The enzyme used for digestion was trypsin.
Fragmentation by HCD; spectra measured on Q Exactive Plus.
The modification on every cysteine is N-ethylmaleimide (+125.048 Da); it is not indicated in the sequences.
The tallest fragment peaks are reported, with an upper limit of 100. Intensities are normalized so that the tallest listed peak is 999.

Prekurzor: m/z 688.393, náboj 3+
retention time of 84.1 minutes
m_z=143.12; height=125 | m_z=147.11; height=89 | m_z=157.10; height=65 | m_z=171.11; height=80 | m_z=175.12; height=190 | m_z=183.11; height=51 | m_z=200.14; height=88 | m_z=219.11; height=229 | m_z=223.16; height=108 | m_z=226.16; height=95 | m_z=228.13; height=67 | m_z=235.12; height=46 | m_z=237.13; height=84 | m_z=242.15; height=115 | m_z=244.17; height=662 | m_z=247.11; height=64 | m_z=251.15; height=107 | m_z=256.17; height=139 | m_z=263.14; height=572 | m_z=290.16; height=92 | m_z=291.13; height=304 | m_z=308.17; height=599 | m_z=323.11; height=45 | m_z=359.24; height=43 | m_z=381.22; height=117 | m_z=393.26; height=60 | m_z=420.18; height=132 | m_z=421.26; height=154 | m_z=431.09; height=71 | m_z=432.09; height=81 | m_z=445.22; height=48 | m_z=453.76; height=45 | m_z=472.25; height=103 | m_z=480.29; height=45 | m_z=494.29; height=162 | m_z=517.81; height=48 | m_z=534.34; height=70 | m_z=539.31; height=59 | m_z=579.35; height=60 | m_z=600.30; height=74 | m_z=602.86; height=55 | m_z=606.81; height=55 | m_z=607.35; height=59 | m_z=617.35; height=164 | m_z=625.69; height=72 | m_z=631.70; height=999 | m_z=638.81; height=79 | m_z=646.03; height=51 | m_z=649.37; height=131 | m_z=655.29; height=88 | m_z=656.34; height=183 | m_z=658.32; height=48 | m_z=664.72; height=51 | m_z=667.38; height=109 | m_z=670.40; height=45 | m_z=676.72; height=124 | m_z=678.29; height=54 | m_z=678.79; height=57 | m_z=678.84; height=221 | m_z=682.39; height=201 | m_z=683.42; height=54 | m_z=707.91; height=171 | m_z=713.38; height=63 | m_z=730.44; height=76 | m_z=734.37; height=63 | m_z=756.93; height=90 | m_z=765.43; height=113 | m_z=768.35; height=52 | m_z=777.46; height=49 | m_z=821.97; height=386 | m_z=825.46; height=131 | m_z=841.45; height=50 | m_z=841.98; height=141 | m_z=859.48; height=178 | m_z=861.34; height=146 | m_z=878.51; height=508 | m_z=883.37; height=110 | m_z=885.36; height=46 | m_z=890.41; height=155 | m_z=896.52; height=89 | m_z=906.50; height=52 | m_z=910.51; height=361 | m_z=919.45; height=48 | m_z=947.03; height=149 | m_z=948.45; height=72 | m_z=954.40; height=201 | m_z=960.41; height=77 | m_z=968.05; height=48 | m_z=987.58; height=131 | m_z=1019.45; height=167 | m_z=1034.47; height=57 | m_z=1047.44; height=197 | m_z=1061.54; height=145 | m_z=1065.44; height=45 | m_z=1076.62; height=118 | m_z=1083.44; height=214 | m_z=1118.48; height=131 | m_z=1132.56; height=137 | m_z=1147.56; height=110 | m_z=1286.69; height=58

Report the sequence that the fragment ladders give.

A precursor at m/z 688.393 with charge 3+ means a neutral mass of 2062.157 Da.

y ions: C-terminus first, starting mass water plus a proton (19.018):
y1 147.11: +128.09 = K
y2 244.17: +97.06 = P
y3 381.22: +137.05 = H
y4 480.29: +99.07 = V
y5 617.35: +137.06 = H
y6 730.44: +113.09 = L/I
y7 859.48: +129.04 = E
y8 987.58: +128.10 = K
Last y ion to whole peptide (MH+): 1075.58 = an unread stretch

Stepping through the b ions from the N-terminus, beginning from a proton (1.007):
b2 171.11: +170.10 = perhaps A + V, or G + L/I (order unknown)
b3 308.17: +137.06 = H
b4 421.26: +113.09 = L/I
b5 534.34: +113.08 = L/I
b6 649.37: +115.03 = D
b7 777.46: +128.09 = K
b8 906.50: +129.04 = E
b10 1076.62: +170.12 = perhaps A + V, or G + L/I (order unknown)

Sequence with mass gaps: [170.10 Da]HLLDKE[170.12 Da]KELHVHPK. L is written for L/I.

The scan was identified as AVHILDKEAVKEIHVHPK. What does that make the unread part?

Gap 170.10 -> AV (170.106)
Gap 170.12 -> AV (170.106)
Calculated mass 2062.169 Da; observed 2062.157 Da.

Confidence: 90%
Assigned peaks: a2 143.12, y1 147.11, b2 171.11, internal HI-CO 223.16, y2-H2O 226.16, internal HP 235.12, internal VH 237.13, y2 244.17, internal HI 251.15, b3-H2O 290.16, b3 308.17, y3 381.22, a4 393.26, b4 421.26, b8^2 453.76, y4 480.29, y8^2 494.29, b5 534.34, y10^2 579.35, b11^2 602.86, y5 617.35, y16^3 631.70, b6 649.37, y17^3 664.72, b12^2 667.38, precursor-H2O^3 682.39, y12^2 707.91, y6 730.44, y13^2 765.43, b7 777.46, y14^2 821.97, b15^2 841.98, y7 859.48, y15^2 878.51, b8 906.50, b16^2 910.51, y16^2 947.03, y8 987.58, b10 1076.62